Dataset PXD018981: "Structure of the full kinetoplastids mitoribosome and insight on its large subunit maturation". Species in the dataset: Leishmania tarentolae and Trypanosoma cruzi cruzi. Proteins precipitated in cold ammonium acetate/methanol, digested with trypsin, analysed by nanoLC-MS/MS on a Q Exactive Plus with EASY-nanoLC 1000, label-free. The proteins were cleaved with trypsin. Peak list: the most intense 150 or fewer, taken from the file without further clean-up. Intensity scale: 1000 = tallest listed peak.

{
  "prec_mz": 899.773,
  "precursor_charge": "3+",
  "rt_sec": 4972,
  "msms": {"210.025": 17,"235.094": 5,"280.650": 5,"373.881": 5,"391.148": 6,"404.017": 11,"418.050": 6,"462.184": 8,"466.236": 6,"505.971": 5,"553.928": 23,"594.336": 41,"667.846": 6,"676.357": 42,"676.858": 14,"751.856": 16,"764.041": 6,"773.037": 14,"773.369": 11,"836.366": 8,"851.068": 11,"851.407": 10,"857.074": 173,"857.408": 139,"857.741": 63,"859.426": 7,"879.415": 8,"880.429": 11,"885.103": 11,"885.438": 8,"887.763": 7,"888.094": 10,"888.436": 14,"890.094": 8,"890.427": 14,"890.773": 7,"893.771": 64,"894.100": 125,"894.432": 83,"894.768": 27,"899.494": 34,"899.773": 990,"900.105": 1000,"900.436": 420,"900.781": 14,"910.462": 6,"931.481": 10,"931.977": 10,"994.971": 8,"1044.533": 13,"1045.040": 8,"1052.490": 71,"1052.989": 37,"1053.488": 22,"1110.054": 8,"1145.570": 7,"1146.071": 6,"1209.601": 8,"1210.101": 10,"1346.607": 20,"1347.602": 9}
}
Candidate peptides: {"MMQAMSRPLNADRTITGNDGRFSK": "highly likely, 90%"}
Elemental formula: C110H185N37O36S3; Theoretical neutral mass: 2696.2945 Da; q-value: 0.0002; Neutral mass: 2696.297 Da; Stretches of unproven order: M1-Q3, M5-R7, P8-D12, T14-T16, G17-N18, G20-K24
Annotated peaks: a2 (235.094), b3 (391.148), b4 (462.184), y5 (594.336), y12-NH3(2+) (667.846), y12(2+) (676.357), y12(2+) iso1 (676.858), b13(2+) (751.856), b7 (836.366), y8 (880.429), precursor-H2O(3+) (893.771), precursor-NH3(3+) (894.100), precursor-NH3(3+) iso1 (894.432), precursor-NH3(3+) iso2 (894.768), precursor(3+) (899.773), precursor(3+) iso1 (900.105), precursor(3+) iso2 (900.436), y17(2+) (931.481), y17(2+) iso1 (931.977), b18(2+) (994.971), y19-NH3(2+) (1044.533), y19-NH3(2+) iso1 (1045.040), b19(2+) (1052.490), b19(2+) iso1 (1052.989), b19(2+) iso2 (1053.488), y20-NH3(2+) (1110.054), y21-NH3(2+) (1145.570), y21-NH3(2+) iso1 (1146.071), y22-NH3(2+) (1209.601), y22-NH3(2+) iso1 (1210.101), b12 (1346.607), b12 iso1 (1347.602)